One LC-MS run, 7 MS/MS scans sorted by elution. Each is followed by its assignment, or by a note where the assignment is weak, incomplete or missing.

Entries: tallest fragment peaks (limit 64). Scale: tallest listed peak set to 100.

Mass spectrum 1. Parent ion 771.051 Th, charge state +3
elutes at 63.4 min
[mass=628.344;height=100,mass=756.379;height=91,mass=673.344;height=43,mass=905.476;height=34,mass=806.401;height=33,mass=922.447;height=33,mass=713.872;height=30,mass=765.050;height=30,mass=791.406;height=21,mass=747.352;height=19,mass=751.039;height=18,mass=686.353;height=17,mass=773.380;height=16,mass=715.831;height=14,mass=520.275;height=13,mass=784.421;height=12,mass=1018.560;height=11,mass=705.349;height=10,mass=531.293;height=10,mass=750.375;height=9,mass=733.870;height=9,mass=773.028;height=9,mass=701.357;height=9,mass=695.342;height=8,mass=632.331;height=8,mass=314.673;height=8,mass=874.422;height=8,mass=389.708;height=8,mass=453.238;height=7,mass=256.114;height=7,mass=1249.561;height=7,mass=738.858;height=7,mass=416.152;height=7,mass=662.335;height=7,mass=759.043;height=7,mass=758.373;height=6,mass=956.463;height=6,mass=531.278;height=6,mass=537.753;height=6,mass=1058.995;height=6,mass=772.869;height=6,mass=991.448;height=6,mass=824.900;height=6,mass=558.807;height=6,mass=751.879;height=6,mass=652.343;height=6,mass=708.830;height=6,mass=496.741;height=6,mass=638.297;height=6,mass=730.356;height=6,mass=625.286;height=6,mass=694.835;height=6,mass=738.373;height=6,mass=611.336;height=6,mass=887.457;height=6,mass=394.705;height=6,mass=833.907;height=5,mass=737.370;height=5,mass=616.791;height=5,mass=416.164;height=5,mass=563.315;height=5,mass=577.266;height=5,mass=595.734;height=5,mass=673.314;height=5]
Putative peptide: KDLYANTVLSGGT(-18.01)SMYPGIADR
Certainty: very low
Could also be: KDLYANTVLS(-18.01)GGTSMYPGIADR (very low); KDLYANTVLSGGTS(-18.01)MYPGIADR (very low)
Precursor neutral mass: 2310.131 Da
Peak assignments for the first candidate:
314.673	y6²⁺
394.705	b7-H2O²⁺
453.238	b8²⁺
520.275	b4
531.293	y5
537.753	y10-H2O²⁺
628.344	y6
638.297	y13-H2O²⁺
686.353	b14-H2O²⁺
694.835	y14-H2O²⁺
695.342	b14²⁺
705.349	b6
751.879	b15-H2O²⁺
765.050	precursor-H2O³⁺
773.380	y7-H2O
791.406	y7
806.401	b7
833.907	b16-NH3²⁺
887.457	b8-H2O
905.476	b8
922.447	y8
991.448	y9-H2O
1018.560	b9

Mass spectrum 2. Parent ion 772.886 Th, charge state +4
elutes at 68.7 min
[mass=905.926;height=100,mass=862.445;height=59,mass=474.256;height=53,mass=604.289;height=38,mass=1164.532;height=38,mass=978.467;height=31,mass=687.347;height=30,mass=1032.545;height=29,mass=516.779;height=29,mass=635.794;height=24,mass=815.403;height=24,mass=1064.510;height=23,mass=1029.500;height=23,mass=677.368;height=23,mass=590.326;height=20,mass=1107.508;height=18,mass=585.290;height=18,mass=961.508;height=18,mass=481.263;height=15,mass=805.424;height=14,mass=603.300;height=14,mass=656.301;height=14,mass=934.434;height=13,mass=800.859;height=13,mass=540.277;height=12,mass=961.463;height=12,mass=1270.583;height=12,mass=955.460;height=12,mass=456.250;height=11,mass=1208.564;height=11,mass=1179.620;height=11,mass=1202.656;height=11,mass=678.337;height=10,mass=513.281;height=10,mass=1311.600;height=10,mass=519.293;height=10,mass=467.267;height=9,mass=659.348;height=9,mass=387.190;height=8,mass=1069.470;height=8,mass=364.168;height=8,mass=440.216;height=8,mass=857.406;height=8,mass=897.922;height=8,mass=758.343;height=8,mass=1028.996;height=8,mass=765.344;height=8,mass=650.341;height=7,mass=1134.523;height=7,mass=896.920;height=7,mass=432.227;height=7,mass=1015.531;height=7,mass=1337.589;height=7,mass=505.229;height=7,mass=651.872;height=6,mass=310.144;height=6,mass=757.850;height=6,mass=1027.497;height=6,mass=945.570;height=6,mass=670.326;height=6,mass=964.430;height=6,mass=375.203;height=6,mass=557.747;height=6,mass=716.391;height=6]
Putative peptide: K(+57.02)IGYASQGVAFVPISGWHGDNMIEPTEK
Certainty: moderate
Could also be: (+57.02)-KIGYASQGVAFVPISGWHGDNMIEPTEK (very low)
Precursor neutral mass: 3087.515 Da
Peak assignments for the first candidate:
375.203	GVAF internal
456.250	y4-H2O
474.256	y4
481.263	b9²⁺
505.229	y13³⁺
516.779	b10²⁺
519.293	b4
585.290	y5-H2O
590.326	b5
603.300	y5
604.289	y16³⁺
635.794	y11²⁺
659.348	b6-H2O
677.368	b6
678.337	PISGWH internal
716.391	y6
800.859	y14²⁺
805.424	b7
857.406	y15²⁺
862.445	b8
896.920	y16-H2O²⁺
905.926	y16²⁺
955.460	y17²⁺
961.463	y8
961.508	b9
1015.531	b10-NH3
1028.996	y18²⁺
1032.545	b10
1064.510	y19²⁺
1179.620	b11
1270.583	y11

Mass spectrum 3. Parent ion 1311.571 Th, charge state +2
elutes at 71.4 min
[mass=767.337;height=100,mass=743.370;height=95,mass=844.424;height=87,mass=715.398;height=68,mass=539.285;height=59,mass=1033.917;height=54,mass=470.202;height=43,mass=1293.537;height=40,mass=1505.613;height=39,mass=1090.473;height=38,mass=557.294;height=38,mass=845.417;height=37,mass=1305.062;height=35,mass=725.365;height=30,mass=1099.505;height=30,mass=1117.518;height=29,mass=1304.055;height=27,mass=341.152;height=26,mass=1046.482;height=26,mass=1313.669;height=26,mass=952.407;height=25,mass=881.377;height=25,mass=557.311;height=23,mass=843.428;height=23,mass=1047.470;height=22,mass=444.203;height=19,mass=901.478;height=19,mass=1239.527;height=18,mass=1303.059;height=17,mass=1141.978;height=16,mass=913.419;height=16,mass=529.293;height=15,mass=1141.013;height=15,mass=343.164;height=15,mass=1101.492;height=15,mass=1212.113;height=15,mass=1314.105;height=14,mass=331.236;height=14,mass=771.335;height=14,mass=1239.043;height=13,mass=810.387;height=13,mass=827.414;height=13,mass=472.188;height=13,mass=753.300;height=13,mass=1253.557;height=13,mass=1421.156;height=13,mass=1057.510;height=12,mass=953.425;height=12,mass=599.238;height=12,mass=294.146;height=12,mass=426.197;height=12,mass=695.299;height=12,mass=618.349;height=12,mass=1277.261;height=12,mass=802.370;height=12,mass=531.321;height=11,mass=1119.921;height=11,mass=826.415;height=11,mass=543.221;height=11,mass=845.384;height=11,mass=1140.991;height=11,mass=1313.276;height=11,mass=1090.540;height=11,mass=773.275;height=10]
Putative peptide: DNLTLWTSDAPDADEANPPEEH(+57.02)Q
Certainty: moderate
Precursor neutral mass: 2621.127 Da
Peak assignments:
341.152	y2
343.164	b3
426.197	b4-H2O
444.203	b4
470.202	y3
539.285	b5-H2O
557.294	b5
599.238	y4
725.365	b6-H2O
743.370	b6
753.300	y13²⁺
826.415	b7-H2O
844.424	b7
1046.482	b9
1099.505	b10-H2O
1117.518	b10
1293.537	y11
1303.059	precursor-NH3²⁺
1505.613	y13

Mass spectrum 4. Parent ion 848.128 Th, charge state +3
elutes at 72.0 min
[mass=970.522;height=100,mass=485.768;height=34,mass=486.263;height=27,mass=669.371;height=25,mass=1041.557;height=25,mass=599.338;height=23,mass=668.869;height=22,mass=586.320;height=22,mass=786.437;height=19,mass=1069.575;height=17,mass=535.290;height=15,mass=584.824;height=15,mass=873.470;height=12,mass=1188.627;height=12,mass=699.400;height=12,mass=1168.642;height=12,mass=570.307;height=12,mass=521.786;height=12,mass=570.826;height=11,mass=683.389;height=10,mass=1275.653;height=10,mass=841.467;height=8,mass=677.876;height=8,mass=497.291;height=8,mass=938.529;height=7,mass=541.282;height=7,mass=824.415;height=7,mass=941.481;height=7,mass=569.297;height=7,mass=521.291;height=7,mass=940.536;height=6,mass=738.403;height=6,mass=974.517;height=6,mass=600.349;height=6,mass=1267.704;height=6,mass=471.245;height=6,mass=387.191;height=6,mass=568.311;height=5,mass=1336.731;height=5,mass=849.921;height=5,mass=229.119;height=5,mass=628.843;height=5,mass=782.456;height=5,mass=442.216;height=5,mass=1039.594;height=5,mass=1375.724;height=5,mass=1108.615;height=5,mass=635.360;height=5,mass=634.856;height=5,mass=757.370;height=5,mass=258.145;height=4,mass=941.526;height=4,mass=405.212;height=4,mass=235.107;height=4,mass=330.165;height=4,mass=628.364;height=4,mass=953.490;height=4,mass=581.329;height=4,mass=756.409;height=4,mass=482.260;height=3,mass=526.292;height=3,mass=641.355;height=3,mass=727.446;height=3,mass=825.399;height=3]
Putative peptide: VETGVLKPNMVVSFAPSSLQT(-18.01)EVK
Certainty: low
Could also be: VETGVLKPNMVVSFAPSSLQTE(-18.01)VK (very low)
Source protein: Elongation factor 1-alpha (XAT740_LOCUS48104, A0A816B8C7)
Precursor neutral mass: 2541.362 Da
Peak assignments for the first candidate:
229.119	b2
235.107	SF internal
258.145	TGV internal
330.165	b3
387.191	b4
405.212	VSFA internal
442.216	PNMV internal
485.768	y9²⁺
486.263	b5
521.291	y10²⁺
526.292	b10-H2O²⁺
535.290	b10²⁺
541.282	PNMVV internal
568.311	y5-H2O
569.297	y5-NH3
581.329	b6-H2O
584.824	b11²⁺
586.320	y5
599.338	b6
668.869	b13-H2O²⁺
669.371	b13-H2O²⁺ iso1
677.876	b13²⁺
699.400	y6
727.446	b7
738.403	y21³⁺
786.437	y7
873.470	y8
938.529	b9
953.490	y9-NH3
970.522	y9
1041.557	y10
1069.575	b10
1168.642	b11
1188.627	y11
1267.704	b12
1275.653	y12
1336.731	b13-H2O

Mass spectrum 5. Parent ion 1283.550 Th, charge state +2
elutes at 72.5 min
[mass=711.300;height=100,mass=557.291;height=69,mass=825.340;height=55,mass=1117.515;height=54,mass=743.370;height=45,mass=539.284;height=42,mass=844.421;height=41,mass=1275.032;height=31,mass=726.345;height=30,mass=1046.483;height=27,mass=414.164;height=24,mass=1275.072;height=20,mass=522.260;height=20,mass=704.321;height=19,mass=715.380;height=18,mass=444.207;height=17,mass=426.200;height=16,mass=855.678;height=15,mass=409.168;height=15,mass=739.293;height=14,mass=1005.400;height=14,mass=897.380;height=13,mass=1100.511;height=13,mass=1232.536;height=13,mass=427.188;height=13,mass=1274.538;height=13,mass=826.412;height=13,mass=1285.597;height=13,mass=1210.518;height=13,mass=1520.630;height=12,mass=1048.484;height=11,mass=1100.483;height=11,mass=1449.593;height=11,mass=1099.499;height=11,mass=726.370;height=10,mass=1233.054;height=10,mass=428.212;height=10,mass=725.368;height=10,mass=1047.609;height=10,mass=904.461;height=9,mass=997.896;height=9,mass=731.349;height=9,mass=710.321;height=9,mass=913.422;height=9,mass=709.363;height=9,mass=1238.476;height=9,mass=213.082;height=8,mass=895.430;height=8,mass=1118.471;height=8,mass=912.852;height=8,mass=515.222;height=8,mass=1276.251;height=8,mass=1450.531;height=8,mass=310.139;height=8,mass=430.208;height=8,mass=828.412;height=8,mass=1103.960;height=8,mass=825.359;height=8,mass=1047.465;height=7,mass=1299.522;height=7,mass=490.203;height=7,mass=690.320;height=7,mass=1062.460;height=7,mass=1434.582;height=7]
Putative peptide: DNLTLWTSDAPDADEANPPEEHQ(+0.98)
Certainty: low
Could also be: DNLTLWTSDAPDADEAN(+0.98)PPEEHQ (very low)
Precursor neutral mass: 2565.085 Da
Peak assignments for the first candidate:
414.164	y3
426.200	b4-H2O
427.188	b4-NH3
444.207	b4
539.284	b5-H2O
557.291	b5
715.380	a6
725.368	b6-H2O
726.345	b6-NH3
743.370	b6
826.412	b7-H2O
844.421	b7
1005.400	y18²⁺
1046.483	b9
1099.499	b10-H2O
1100.483	b10-NH3
1100.511	b10-H2O iso1
1103.960	y20-NH3²⁺
1117.515	b10
1274.538	precursor-H2O²⁺
1275.032	precursor-NH3²⁺
1449.593	y13
1520.630	y14

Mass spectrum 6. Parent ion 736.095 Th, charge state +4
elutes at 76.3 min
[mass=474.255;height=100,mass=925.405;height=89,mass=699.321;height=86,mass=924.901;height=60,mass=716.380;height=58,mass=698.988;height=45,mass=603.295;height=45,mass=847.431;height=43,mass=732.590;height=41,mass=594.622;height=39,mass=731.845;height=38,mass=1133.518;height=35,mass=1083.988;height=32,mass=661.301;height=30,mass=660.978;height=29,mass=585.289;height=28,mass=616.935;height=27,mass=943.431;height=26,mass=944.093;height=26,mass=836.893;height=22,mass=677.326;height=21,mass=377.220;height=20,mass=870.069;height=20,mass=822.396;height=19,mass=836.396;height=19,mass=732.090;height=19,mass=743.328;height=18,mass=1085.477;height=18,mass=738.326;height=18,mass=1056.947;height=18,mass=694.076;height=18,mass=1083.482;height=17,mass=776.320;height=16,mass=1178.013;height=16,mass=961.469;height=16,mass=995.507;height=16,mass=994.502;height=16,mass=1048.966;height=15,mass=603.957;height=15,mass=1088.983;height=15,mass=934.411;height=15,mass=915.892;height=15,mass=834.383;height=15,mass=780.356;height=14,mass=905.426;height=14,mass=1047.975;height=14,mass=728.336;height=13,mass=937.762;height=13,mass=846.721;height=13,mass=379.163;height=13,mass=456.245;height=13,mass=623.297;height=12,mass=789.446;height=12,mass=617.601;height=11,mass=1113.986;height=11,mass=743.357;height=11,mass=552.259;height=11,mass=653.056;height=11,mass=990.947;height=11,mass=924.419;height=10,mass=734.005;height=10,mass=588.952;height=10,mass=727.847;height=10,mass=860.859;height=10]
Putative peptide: IGYASQGVAFVPISGWHGDNMIEPTEK + a potassium ion in place of a proton (+37.956 Da) (site open)
Certainty: high
Precursor neutral mass: 2940.351 Da
Peak assignments:
379.163	GYAS internal
456.245	y4-H2O
474.255	y4
585.289	y5-H2O
603.295	y5
616.935	y16³⁺
677.326	b7
698.988	y18³⁺
699.321	y18³⁺ iso1
716.380	y6
731.845	precursor-NH3⁴⁺
732.090	precursor-NH3⁴⁺ iso1
776.320	y13²⁺
847.431	b9
870.069	y24³⁺
915.892	y16-H2O²⁺
924.419	y25³⁺
924.901	y16²⁺
925.405	y16²⁺ iso1
943.431	y26³⁺
961.469	y8
990.947	b19²⁺
994.502	b10
995.507	b10 iso1
1047.975	b20²⁺
1083.482	y19²⁺
1083.988	y19²⁺ iso1

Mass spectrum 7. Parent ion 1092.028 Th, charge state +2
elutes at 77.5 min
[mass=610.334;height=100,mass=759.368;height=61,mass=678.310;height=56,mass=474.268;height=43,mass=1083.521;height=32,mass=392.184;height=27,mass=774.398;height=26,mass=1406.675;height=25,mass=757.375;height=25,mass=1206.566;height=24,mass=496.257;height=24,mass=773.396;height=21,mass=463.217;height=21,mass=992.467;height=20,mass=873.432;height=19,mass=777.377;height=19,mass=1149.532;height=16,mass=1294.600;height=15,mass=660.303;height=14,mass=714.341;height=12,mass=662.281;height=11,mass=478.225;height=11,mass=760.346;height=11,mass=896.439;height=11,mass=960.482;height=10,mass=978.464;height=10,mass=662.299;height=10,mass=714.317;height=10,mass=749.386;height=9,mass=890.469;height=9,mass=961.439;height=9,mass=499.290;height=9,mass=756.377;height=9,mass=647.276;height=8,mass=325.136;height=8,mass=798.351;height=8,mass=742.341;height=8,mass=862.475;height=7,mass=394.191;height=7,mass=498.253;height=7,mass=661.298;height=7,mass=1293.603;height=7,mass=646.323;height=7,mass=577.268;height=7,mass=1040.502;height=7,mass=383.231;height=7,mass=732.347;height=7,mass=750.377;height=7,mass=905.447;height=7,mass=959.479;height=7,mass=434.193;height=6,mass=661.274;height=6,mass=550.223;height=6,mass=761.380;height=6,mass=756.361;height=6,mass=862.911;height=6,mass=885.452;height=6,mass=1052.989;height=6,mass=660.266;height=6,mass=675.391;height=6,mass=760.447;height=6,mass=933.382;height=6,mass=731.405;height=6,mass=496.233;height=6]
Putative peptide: DLYANTVLSGGTSMYPGIAD(-18.01)R
Certainty: moderate
Precursor neutral mass: 2182.041 Da
Peak assignments:
392.184	b3
463.217	b4
496.257	y5-NH3
577.268	b5
610.334	y6
660.303	b6-H2O
661.274	b6-NH3
678.310	b6
749.386	a7
756.361	y7-NH3
759.368	b7-H2O
760.346	b7-NH3
773.396	y7
777.377	b7
873.432	b8-NH3
890.469	b8
896.439	y18²⁺
959.479	b9-H2O
960.482	b9-NH3
1083.521	precursor-NH3²⁺
1149.532	y11
1206.566	y12
1293.603	y13
1406.675	y14

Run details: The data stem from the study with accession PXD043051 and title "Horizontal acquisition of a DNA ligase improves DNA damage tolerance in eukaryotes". The material is from Adineta vaga. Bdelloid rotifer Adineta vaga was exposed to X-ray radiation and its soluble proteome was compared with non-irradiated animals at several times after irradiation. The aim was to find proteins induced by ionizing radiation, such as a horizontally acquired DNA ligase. The proteins underwent trypsin digestion. Instrument used: timsTOF Pro.